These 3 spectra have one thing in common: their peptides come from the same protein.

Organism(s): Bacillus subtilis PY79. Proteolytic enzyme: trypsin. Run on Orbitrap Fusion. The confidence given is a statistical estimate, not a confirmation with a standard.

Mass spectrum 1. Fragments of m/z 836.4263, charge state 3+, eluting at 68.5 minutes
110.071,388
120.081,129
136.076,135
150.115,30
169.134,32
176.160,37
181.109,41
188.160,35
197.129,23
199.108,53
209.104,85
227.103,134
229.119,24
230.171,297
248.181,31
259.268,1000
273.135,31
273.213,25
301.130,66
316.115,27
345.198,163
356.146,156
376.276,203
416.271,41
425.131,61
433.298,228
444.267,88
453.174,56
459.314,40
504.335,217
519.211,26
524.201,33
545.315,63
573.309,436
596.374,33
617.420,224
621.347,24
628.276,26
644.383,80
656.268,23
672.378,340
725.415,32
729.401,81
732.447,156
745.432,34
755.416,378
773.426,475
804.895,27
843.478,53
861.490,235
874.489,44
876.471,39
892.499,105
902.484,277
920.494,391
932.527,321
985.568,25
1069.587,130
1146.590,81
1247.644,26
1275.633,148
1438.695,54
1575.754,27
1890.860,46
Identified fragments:
376.276,y1+ +K[+229.1629]
433.298,y2+ +G
504.335,y3+ +A
617.420,y4+ +L
732.447,y5+ +D
861.490,y6+ +E
932.527,y7+ +A
1069.587,y8+ +H
345.198,b1+ +[+229.1629]-D
444.267,b2+ +V
573.309,b3+ +E
672.378,b4+ +V
773.426,b5+ +T
920.494,b6+ +F
1146.590,b8+ +PE
1275.633,b9+ +E
1438.695,b10+ +Y
1575.754,b11+ +H
1890.860,b14+ +AED
843.478,y6-H2O+
755.416,b5-H2O+
902.484,b6-H2O+
416.271,a2+
545.315,a3+
644.383,a4+
745.432,a5+
892.499,a6+
1247.644,a9+
181.109,internal HA-CO
199.108,internal PE-CO
209.104,internal HA
227.103,internal PE
229.119,internal VE
273.135,internal YH-CO
301.130,internal YH
316.115,internal AED
356.146,internal PEE
453.174,internal HAED
519.211,internal PEEY
656.268,internal PEEYH
110.071,Imm-H
120.081,Imm-F
136.076,Imm-Y
230.171,intact tag
Ranking:
1) [+229.1629]-DVEVTFPEEYHAEDLAGK[+229.1629] | 99%

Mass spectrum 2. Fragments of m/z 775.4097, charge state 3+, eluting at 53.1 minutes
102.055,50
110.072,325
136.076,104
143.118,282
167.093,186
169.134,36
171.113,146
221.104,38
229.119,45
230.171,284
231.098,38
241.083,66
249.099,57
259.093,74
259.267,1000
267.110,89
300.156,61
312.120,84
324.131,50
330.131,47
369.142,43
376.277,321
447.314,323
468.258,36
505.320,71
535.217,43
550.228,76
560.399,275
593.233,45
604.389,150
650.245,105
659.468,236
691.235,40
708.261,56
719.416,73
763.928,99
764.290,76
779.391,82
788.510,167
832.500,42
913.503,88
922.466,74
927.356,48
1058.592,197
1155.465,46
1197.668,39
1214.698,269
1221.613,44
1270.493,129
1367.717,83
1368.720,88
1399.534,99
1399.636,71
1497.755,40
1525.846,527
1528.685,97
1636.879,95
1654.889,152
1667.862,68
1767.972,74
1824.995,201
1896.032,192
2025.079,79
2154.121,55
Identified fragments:
376.277,y1+ +K[+229.1629]
505.320,y2+ +E
604.389,y3+ +V
719.416,y4+ +D
832.500,y5+ +I
1058.592,y7+ +PE
1214.698,y8+ +R
1525.846,y11+ +PVD
1654.889,y12+ +E
1767.972,y13+ +I
1824.995,y14+ +G
1896.032,y15+ +A
2025.079,y16+ +E
2154.121,y17+ +E
171.113,b2+ +AV
300.156,b3+ +E
1197.668,y8-NH3+
1636.879,y12-H2O+
143.118,a2+
312.120,internal EEA-H2O
330.131,internal EEA
468.258,internal PVDR
102.055,Imm-E
230.171,intact tag
Ranking:
1) AVEEAGIEPVDRPEIDVEK[+229.1629] | 99%

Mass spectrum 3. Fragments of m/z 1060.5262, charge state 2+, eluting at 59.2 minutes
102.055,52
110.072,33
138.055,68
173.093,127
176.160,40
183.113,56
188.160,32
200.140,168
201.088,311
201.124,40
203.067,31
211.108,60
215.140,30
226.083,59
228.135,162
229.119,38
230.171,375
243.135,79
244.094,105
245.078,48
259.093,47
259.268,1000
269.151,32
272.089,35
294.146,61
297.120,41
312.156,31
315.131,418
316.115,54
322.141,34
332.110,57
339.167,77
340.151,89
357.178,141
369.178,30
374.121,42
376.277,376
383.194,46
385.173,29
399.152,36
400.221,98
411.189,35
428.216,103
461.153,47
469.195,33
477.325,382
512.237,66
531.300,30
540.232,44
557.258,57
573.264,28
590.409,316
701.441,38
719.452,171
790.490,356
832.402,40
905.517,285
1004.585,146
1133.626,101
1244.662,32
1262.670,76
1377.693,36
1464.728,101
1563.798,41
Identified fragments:
376.277,y1+ +K[+229.1629]
477.325,y2+ +T
590.409,y3+ +L
719.452,y4+ +E
790.490,y5+ +A
905.517,y6+ +D
1004.585,y7+ +V
1133.626,y8+ +E
1262.670,y9+ +E
1377.693,y10+ +D
1464.728,y11+ +S
1563.798,y12+ +V
201.088,b2+ +AE
315.131,b3+ +N
428.216,b4+ +L
557.258,b5+ +E
701.441,y4-H2O+
1244.662,y9-H2O+
297.120,b3-H2O+
411.189,b4-NH3+
540.232,b5-NH3+
173.093,a2+
400.221,a4+
200.140,internal NL-CO
201.124,internal EV-CO
203.067,internal SD
211.108,internal EV-H2O
215.140,internal LT
226.083,internal EN-H2O
228.135,internal NL
229.119,internal EV
243.135,internal LE
244.094,internal EN
245.078,internal DE
259.093,internal EE
316.115,internal DAE
332.110,internal SDE
339.167,internal ENL-H2O
357.178,internal ENL
374.121,internal DEE
461.153,internal SDEE
102.055,Imm-E
230.171,intact tag
Ranking:
1) AENLEVSDEEVDAELTK[+229.1629] | 99%

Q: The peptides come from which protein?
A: Trigger factor (tig, P80698).

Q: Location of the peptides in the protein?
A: AVEEAGIEPVDRPEIDVEK (79-97), DVEVTFPEEYHAEDLAGK (214-231), AENLEVSDEEVDAELTK (369-385).

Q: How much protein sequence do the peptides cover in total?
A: They cover 54 of 424 residues (13%).